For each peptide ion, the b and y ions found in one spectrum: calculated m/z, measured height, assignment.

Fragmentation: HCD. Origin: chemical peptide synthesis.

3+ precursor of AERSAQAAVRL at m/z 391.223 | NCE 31
132.102 / 110 y_1, 201.087 / 50 b_2, 229.658 / 40 y_4^2, 258.132 / 90 b_5^2
265.176 / 30 y_5^2, 288.203 / 150 y_2, 322.162 / 60 b_6^2, 357.188 / 70 b_3
357.680 / 20 b_7^2, 387.271 / 500 y_3, 444.220 / 190 b_4, 458.309 / 859 y_4
486.291 / 150 y_9^2, 515.257 / 480 b_5, 520.783 / 20 b_10^2, 529.346 / 999 y_5
550.812 / 160 y_10^2, 643.316 / 310 b_6, 657.404 / 50 y_6, 714.353 / 80 b_7

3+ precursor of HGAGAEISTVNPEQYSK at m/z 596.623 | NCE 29
147.113 / 90 y_1, 199.108 / 60 y_3^2, 234.145 / 50 y_2, 262.117 / 30 b_6^2
318.659 / 150 b_7^2, 362.175 / 70 b_8^2, 376.185 / 260 y_6^2, 394.183 / 120 b_5
397.208 / 90 y_3, 433.206 / 40 y_7^2, 482.740 / 30 y_8^2, 523.226 / 979 b_6
525.267 / 110 y_4, 636.310 / 509 b_7, 654.309 / 80 y_5, 696.331 / 40 b_14^2
723.342 / 160 b_8, 733.362 / 40 y_13^2, 751.362 / 999 y_6, 824.390 / 230 b_9
865.405 / 769 y_7, 923.458 / 80 b_10, 964.473 / 130 y_8, 1037.501 / 70 b_11
1065.521 / 80 y_9, 1152.553 / 80 y_10

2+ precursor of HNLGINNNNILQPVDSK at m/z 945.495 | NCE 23
234.145 / 347 y_2, 252.109 / 255 b_2, 349.172 / 153 y_3, 365.193 / 92 b_3
422.215 / 41 b_4, 448.240 / 10 y_4, 535.299 / 122 b_5, 545.293 / 999 y_5
552.781 / 10 b_10^2, 649.342 / 61 b_6, 673.352 / 153 y_6, 763.385 / 31 b_7
786.436 / 133 y_7, 876.966 / 102 y_16^2, 899.520 / 31 y_8, 991.470 / 31 b_9
1013.563 / 41 y_9, 1104.554 / 112 b_10, 1127.605 / 10 y_10, 1217.639 / 153 b_11
1241.648 / 31 y_11, 1345.697 / 428 b_12, 1355.691 / 71 y_12, 1525.797 / 61 y_14
1541.818 / 31 b_14, 1638.881 / 61 y_15, 1656.845 / 71 b_15

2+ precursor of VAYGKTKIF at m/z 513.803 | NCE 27
166.086 / 310 y_1, 171.113 / 480 b_2, 279.170 / 140 y_2, 318.708 / 10 y_5^2
334.176 / 60 b_3, 347.218 / 20 y_6^2, 374.721 / 20 b_7^2, 391.198 / 20 b_4
407.265 / 30 y_3, 428.750 / 999 y_7^2, 431.263 / 340 b_8^2, 464.269 / 649 y_8^2
508.313 / 90 y_4, 519.293 / 40 b_5, 620.340 / 60 b_6, 636.408 / 80 y_5
693.429 / 410 y_6, 748.435 / 250 b_7, 856.493 / 739 y_7, 861.519 / 200 b_8
927.530 / 230 y_8

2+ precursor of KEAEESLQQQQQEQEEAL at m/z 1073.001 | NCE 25
132.102 / 70 y_1, 203.139 / 90 y_2, 258.145 / 50 b_2, 329.182 / 140 b_3
332.182 / 80 y_3, 461.224 / 150 y_4, 586.283 / 20 b_10^2, 587.267 / 370 b_5
589.283 / 250 y_5, 650.312 / 20 b_11^2, 674.299 / 210 b_6, 714.342 / 70 b_12^2
718.325 / 120 y_6, 778.863 / 160 b_13^2, 787.383 / 809 b_7, 842.892 / 320 b_14^2
846.384 / 200 y_7, 907.414 / 669 b_15^2, 915.442 / 789 b_8, 971.935 / 999 b_16^2
974.443 / 220 y_8, 1007.453 / 829 b_17^2, 1043.500 / 480 b_9, 1102.501 / 180 y_9
1171.559 / 400 b_10, 1230.560 / 140 y_10, 1299.618 / 240 b_11, 1358.618 / 70 y_11
1427.676 / 90 b_12, 1556.719 / 10 b_13

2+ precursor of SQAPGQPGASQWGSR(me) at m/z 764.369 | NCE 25
216.098 / 140 b_2, 287.135 / 130 b_3, 333.188 / 20 y_3, 441.209 / 10 b_5
480.238 / 30 y_9^2, 519.267 / 20 y_4, 569.268 / 190 b_6, 621.305 / 999 y_12^2
647.326 / 10 y_5, 656.823 / 380 y_13^2, 734.358 / 50 y_6, 794.379 / 20 b_9
805.395 / 10 y_7, 862.417 / 30 y_8, 959.469 / 779 y_9, 1087.528 / 20 y_10
1144.549 / 30 y_11, 1241.602 / 230 y_12, 1312.639 / 40 y_13

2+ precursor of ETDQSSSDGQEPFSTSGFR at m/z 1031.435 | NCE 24
175.119 / 70 y_1, 322.187 / 50 y_2, 379.209 / 140 y_3, 466.241 / 170 y_4
474.183 / 70 b_4, 561.215 / 90 b_5, 567.289 / 140 y_5, 648.247 / 30 b_6
654.321 / 230 y_6, 735.279 / 20 b_7, 794.847 / 30 y_15^2, 801.389 / 20 y_7
850.306 / 90 b_8, 858.877 / 40 y_16^2, 898.442 / 999 y_8, 916.390 / 50 y_17^2
1027.484 / 300 y_9, 1035.386 / 70 b_10, 1155.543 / 50 y_10, 1164.429 / 220 b_11
1212.564 / 220 y_11, 1327.591 / 130 y_12, 1408.550 / 40 b_13, 1414.623 / 160 y_13
1501.655 / 150 y_14, 1588.687 / 120 y_15, 1596.630 / 20 b_15

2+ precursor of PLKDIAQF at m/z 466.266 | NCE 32
166.086 / 999 y_1, 211.144 / 200 b_2, 284.179 / 30 b_5^2, 294.145 / 120 y_2
319.697 / 110 b_6^2, 339.239 / 130 b_3, 383.727 / 100 b_7^2, 454.266 / 430 b_4
567.350 / 190 b_5, 638.387 / 420 b_6, 721.388 / 170 y_6, 766.446 / 130 b_7
834.472 / 130 y_7

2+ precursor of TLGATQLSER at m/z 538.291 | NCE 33
175.119 / 110 y_1, 215.139 / 120 b_2, 272.160 / 100 b_3, 343.198 / 30 b_4
367.196 / 20 y_6^2, 391.194 / 80 y_3, 487.767 / 30 y_9^2, 504.278 / 90 y_4
632.336 / 120 y_5, 733.384 / 200 y_6, 804.421 / 100 y_7, 861.442 / 999 y_8
974.527 / 30 y_9